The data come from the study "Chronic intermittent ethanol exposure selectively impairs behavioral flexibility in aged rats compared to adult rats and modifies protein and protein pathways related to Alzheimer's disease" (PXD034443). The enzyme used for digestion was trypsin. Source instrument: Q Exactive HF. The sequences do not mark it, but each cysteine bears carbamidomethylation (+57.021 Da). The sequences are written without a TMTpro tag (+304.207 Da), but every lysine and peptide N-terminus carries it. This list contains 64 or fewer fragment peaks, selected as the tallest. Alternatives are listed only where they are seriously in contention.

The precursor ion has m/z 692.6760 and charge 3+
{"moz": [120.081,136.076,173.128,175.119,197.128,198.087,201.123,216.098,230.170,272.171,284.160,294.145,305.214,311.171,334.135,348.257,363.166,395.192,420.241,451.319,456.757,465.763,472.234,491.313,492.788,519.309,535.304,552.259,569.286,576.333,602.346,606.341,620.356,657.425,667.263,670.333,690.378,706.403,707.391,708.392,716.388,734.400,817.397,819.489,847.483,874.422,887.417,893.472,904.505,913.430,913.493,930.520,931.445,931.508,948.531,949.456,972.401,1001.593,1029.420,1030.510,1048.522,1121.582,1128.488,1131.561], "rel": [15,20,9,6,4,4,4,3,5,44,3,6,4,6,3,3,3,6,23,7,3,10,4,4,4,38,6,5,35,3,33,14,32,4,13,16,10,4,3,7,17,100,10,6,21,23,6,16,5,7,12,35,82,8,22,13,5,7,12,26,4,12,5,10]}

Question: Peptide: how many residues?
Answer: 16 amino acid residues.

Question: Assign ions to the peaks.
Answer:
120.08 → Imm-F
173.13 → VT-CO internal
175.12 → y1
198.09 → TN-H2O internal
201.12 → VT internal
216.10 → TN internal
272.17 → y2
305.21 → cleaved tag
334.14 → y5++
363.17 → GGFT internal
420.24 → b1
472.23 → y4-H3PO4
491.31 → a2
519.31 → b2
569.29 → y5-H3PO4
602.35 → b3-H2O
620.36 → b3
667.26 → y5
670.33 → y6-H3PO4
706.40 → a4
716.39 → b4-H2O
734.40 → b4
817.40 → y7-H3PO4
819.49 → a5
847.48 → b5
874.42 → y8-H3PO4
930.52 → b6-H2O
931.45 → y9-H3PO4
931.51 → b6-NH3
948.53 → b6
972.40 → y8
1029.42 → y9
1030.51 → y10-H3PO4
1128.49 → y10
1131.56 → y11-H3PO4

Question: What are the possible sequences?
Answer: DVTNLTVGGFTPMS(+79.97)PR (99%)